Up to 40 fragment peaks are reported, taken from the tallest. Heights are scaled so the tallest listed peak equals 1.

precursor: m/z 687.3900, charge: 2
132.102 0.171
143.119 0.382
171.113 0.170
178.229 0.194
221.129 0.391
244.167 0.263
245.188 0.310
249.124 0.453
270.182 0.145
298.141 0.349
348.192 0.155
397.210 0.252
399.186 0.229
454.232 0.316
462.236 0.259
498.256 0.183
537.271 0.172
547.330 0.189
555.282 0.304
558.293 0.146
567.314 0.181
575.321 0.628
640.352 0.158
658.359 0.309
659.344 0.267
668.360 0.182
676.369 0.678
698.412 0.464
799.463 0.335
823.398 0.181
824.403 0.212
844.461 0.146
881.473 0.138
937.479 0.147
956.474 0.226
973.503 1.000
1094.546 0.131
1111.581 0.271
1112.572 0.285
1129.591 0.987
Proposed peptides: {"TFVNITPAEVGIL": 0.99}
Mods: none; Formula: C64H104N14O19; Monoisotopic mass: 1372.7602 Da; Error: +3.8 ppm; Matched intensity: 81%; Backbone bonds with an ion: 9 of 12; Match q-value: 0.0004; Residues the ladder does not order: T1-F2, P7-A8, V10-G11
Ion assignments: y1 132.102, int. GI-CO 143.119, int. GI 171.113, a2 221.129, y2 245.188, b2 249.124, int. VGI 270.182, int. PAE 298.141, b3 348.192, int. PAEV 397.210, int. TPAE 399.186, int. PAEVG 454.232, b4 462.236, a5 547.330, b5-NH3 558.293, int. PAEVGI 567.314, b5 575.321, b6-H2O 658.359, b6-NH3 659.344, b6 676.369, y7 698.412, y8 799.463, b8 844.461, b9-NH3 956.474, b9 973.503, b11-H2O 1111.581, b11-NH3 1112.572, b11 1129.591

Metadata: Digestion was done with trypsin. Peptides were fragmented with HCD and the spectra were recorded on Orbitrap Fusion Lumos.